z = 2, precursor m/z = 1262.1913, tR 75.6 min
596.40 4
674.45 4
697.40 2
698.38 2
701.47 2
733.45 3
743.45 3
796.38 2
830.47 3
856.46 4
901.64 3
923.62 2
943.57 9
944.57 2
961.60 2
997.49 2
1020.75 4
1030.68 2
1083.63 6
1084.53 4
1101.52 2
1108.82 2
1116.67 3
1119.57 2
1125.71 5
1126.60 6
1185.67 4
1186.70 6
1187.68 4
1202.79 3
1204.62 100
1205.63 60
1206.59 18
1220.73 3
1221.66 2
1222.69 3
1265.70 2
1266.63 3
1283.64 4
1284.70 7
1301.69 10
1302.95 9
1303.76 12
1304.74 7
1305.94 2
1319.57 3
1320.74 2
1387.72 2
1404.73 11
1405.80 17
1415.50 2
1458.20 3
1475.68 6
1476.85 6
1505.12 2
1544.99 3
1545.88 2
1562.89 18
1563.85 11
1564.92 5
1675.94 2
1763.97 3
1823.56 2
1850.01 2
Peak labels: 697.40 [y7] | 923.62 [y9 +LL] | 1204.62 [y12 +PSP] | 1303.76 [y13 +V] | 1404.73 [y14 +T] | 1562.89 [y16 +SA] | 1675.94 [y17 +I] | 1850.01 [y19 +SS] | 674.45 [b7] | 961.60 [b10 +SSI] | 1119.57 [b12 +SA] | 1220.73 [b13 +T] | 1186.70 [y12-18] | 1387.72 [y14-17] | 743.45 [b8-18] | 830.47 [b9-18] | 943.57 [b10-18] | 1101.52 [b12-18] | 1301.69 [b14-18] | 733.45 [a8] | 944.57 [b10-18 isotope] | 1205.63 [y12 isotope] | 1221.66 [b13 isotope] | 1304.74 [y13 isotope] | 1563.85 [y16 isotope]
Candidate: SGGIVFLSSISATVPSPLLSAYAGTK [90%]
Calculated monoisotopic mass: 2522.3632 Da
Bond coverage: 8 of 25
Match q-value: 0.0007
Protein's organism: Trypanosoma cruzi
Observed mass: 2522.368 Da
Residues whose order the peaks leave open: S1-L7, S11-A12, P15-P17, S20-K26

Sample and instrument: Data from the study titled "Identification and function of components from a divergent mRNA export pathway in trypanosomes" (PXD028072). Source species: Trypanosoma cruzi Dm28c. Affinity-purified proteins were run into 4–12% NuPAGE gel, silver-stained, excised and digested in-gel with trypsin; peptides were analysed by nano LC-MS/MS on C18 with an Orbitrap (data-dependent CID). Experimental condition: strain: Dm28c; genotype: wild type. Digestion of the proteins employed trypsin. Run on LTQ Orbitrap XL ETD. The fragment scans are low resolution (about ±0.5 m/z).